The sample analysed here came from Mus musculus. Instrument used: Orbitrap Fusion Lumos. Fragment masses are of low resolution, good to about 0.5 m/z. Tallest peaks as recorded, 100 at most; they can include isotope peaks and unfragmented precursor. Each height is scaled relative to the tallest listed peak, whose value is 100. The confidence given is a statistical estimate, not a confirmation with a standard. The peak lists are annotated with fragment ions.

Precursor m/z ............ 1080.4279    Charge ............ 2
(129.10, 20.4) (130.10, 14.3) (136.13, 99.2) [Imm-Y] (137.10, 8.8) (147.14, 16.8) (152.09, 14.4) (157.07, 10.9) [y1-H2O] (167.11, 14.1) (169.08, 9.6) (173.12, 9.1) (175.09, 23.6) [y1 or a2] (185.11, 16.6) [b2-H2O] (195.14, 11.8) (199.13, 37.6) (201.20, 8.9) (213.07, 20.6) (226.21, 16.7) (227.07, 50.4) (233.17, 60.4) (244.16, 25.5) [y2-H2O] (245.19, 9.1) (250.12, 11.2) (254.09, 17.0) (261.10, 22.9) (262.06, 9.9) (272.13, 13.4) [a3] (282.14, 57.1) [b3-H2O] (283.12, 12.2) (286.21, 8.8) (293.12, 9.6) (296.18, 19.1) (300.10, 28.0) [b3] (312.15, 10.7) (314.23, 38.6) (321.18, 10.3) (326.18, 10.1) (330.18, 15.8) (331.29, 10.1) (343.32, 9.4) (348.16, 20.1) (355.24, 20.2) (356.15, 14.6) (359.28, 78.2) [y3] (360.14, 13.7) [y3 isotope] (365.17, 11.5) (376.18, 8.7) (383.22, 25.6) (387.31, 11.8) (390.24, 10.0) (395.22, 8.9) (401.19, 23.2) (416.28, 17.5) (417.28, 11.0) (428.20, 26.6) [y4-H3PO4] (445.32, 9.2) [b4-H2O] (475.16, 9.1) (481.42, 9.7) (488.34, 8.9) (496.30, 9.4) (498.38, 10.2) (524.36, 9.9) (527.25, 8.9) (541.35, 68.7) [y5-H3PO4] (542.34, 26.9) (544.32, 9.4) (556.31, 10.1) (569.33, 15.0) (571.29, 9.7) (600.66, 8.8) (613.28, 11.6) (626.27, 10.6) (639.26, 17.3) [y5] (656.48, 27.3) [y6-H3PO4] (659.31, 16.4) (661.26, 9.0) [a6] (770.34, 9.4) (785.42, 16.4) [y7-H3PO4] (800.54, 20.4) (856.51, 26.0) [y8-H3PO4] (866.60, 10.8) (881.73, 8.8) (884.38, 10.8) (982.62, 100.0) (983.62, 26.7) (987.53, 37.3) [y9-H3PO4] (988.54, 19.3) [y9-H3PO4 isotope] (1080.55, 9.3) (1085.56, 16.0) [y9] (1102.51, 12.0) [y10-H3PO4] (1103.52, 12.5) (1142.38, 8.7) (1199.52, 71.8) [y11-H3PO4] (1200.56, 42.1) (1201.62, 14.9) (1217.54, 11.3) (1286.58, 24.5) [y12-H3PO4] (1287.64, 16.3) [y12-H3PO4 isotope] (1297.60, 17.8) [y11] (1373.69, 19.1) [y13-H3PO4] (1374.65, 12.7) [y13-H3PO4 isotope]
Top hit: DSPYPESSPDMAEDLS(ph)PSR [firm, 98%]
Mods: phosphorylation on S16
Monoisotopic mass: 2158.8402 Da
Precursor mass error: +0.5 ppm
Intensity explained: 41%
Bonds covered: 5 of 18
Source protein: Adhesion G protein-coupled receptor L2 (Adgrl2, Q8JZZ7)
Location: 1408-1426
Taxon: Mus musculus
Precursor neutral mass: 2158.841 Da
Stretches of unproven order: D1-P3, Y4-S8, P9-D10, M11-D14, L15-S16, P17-R19